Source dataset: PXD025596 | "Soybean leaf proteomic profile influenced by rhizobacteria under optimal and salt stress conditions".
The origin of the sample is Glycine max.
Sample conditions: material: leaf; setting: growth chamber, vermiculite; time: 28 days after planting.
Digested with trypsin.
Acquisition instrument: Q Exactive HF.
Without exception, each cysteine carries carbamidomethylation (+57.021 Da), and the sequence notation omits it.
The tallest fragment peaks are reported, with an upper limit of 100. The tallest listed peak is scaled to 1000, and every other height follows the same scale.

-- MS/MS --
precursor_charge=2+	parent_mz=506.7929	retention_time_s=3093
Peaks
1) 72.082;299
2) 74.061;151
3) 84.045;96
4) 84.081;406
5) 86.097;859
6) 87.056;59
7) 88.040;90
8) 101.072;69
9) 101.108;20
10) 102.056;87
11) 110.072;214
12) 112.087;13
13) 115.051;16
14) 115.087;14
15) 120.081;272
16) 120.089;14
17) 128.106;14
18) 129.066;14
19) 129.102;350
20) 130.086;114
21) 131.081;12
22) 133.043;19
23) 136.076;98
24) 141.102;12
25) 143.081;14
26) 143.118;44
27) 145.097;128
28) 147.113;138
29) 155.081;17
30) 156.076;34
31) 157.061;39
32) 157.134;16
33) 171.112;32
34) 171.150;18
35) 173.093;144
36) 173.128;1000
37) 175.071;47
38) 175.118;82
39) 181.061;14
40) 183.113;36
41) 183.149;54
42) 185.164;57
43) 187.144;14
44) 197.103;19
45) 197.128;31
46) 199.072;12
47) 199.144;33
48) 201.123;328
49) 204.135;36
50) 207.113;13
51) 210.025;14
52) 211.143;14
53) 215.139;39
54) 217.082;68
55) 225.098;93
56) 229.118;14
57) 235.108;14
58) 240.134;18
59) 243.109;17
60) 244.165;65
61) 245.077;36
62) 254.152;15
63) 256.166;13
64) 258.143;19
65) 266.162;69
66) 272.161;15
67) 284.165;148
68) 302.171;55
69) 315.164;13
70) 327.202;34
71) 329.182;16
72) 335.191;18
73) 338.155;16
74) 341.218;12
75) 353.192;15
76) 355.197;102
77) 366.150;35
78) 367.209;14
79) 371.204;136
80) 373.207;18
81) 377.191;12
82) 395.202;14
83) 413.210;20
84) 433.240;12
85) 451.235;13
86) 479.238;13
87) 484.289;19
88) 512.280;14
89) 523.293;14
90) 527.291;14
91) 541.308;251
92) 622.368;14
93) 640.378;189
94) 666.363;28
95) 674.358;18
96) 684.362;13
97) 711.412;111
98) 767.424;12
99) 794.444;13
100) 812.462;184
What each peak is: 147.113 (y1) | 371.204 (y3) | 484.289 (y4) | 541.308 (y5) | 640.378 (y6) | 711.412 (y7) | 812.462 (y8) | 201.123 (b2) | 302.171 (b3) | 373.207 (b4) | 129.102 (y1-18) | 130.086 (y1-17) | 266.162 (y2-18) | 353.192 (y3-18) | 523.293 (y5-18) | 622.368 (y6-18) | 794.444 (y8-18) | 183.113 (b2-18) | 355.197 (b4-18) | 173.128 (a2) | 143.118 (internal-AV-28) | 145.097 (internal-TA-28) | 155.081 (internal-TA-18) | 171.112 (internal-AV) | 173.093 (internal-TA) | 187.144 (internal-LT-28) | 197.103 (internal-SH-28) | 197.128 (internal-LT-18) | 215.139 (internal-LT) | 225.098 (internal-SH) | 240.134 (internal-GIS-18) | 254.152 (internal-TAV-18) | 258.143 (internal-GIS) | 272.161 (internal-TAV) | 329.182 (internal-TAVG) | 341.218 (internal-AVGI) | 395.202 (internal-GISH) | 72.082 (immonium V) | 74.061 (immonium T) | 84.081 (immonium K-17) | 86.097 (immonium L/I) | 101.108 (immonium K) | 110.072 (immonium H)
Potential peptides:
* SLTAVGISHK [0.99]
Modified residues: none; Chemical formula: C44H77N13O14; Precursor mass error: -0.0 ppm; Source protein: glycine--tRNA ligase (LOC100810476, I1KZJ9); Taxon: Glycine max; Residues the ladder does not order: S1-L2, S8-H9